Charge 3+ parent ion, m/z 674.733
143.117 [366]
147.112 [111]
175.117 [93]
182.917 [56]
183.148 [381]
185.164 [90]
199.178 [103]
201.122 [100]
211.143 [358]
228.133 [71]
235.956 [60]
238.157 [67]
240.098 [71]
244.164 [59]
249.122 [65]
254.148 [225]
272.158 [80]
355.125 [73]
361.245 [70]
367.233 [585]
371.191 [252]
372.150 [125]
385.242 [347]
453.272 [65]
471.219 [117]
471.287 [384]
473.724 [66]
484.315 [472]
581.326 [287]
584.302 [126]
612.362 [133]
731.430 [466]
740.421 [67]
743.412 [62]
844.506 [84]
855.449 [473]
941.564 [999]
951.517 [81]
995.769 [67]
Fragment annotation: 941.564 y8, 367.233 b3-H2O, 855.449 b7, 484.315 b4, 731.430 y6, 471.287 y8^2+, 183.148 int LP-CO, 143.117 a1, 211.143 int LP, 385.242 b3, 581.326 int PILEQ, 371.191 int LEQ, 254.148 b2-H2O, 612.362 b5, 372.150 int QQD, 471.219 int VQQD, 147.112 y1, 844.506 y7, 951.517 b8-NH3, 272.158 b2, 228.133 int VQ, 361.245 y3, 740.421 b6, 453.272 int PILE, 244.164 a2
Plausible peptides:
1. (cam)-ITLVQQDLLPILEQITK (confidence 0.75)
Observed mass: 2021.177 Da

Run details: The sample originates from Phaeodactylum tricornutum. Sample conditions: material: cells. The proteins underwent trypsin digestion. Note that the instrument was Q Exactive Plus.